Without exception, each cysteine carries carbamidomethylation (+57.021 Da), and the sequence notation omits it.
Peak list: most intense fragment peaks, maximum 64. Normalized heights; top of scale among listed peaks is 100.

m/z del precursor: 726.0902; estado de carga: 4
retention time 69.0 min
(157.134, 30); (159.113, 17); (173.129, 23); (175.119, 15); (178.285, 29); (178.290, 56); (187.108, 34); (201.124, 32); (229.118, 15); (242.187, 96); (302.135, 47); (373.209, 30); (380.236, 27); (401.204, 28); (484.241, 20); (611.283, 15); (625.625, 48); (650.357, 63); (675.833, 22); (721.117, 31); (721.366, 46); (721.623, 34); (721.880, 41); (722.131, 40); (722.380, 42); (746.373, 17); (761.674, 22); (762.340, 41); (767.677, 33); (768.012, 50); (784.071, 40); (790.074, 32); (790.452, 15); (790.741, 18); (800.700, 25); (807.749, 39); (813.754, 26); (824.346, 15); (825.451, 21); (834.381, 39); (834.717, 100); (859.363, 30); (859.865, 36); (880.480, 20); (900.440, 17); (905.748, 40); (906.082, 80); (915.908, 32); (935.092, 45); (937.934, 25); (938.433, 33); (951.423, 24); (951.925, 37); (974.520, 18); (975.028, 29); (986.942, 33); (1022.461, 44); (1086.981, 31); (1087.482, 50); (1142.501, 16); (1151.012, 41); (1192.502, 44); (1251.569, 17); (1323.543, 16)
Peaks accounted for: a2 at 159.113; y1 at 175.119; b2 at 187.108; b3 at 302.135; a4 at 373.209; b4 at 401.204; b5-H2O at 484.241; y19+++ at 767.677; y19+++ isotope at 768.012; y20+++ at 800.700; y21+++ at 834.381; y21+++ isotope at 834.717; y13++ at 859.363; y13++ isotope at 859.865; y23+++ at 905.748; y23+++ isotope at 906.082; y14++ at 915.908; y15++ at 951.423; y15++ isotope at 951.925; y16++ at 986.942; y17++ at 1022.461; y18++ at 1086.981; y18++ isotope at 1087.482; y19-NH3++ at 1142.501; y19++ at 1151.012; y9 at 1192.502; y10 at 1323.543
Best match: VSDVTVQEAAAIAWHMPFDDDQYHR (confidence 99%)
Chemical formula: C128H185N35O41S
Precursor mass error: +4.4 ppm
Bond coverage: 14 of 24
From protein: Protein YiiM (yiiM, P32157)
Neutral mass: 2900.332 Da
Order not shown by the fragments: V1-S2, A13-H15, P17-H24

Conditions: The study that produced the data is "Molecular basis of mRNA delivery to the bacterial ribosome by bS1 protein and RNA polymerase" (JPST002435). Source organism: Escherichia coli. Experimental condition: fraction: peptide SEC fraction 7. Digestion of the proteins employed trypsin. Instrument: Orbitrap Fusion Lumos (fragmentation by HCD).